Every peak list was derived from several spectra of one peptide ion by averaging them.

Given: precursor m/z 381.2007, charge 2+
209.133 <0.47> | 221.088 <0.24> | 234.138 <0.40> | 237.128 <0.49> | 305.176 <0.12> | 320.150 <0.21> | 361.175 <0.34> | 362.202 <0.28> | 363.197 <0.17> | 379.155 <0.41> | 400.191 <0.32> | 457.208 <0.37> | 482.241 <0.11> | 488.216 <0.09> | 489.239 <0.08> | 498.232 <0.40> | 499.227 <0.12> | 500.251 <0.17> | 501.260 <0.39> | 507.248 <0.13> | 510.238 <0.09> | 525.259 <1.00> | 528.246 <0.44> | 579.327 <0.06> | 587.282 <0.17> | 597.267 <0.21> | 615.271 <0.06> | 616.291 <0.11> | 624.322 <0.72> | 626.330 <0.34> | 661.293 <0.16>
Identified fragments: 234.138 = y2, 305.176 = y3, 362.202 = y4, 525.259 = y5, 624.322 = y6, 237.128 = b2, 400.191 = b3, 457.208 = b4, 528.246 = b5, 615.271 = b6, 507.248 = y5-H2O, 510.238 = b5-H2O, 597.267 = b6-H2O, 209.133 = a2, 500.251 = a5, 587.282 = a6, 221.088 = int YG, 320.150 = int VYG, 379.155 = int YGAS
Proposed peptide: HVYGASK, probability 99%
Mods: none
Share of listed intensity explained: 73%
Cleavages seen: 6 of 6

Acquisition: Taxon: Zea mays. Peptides were fragmented with CID.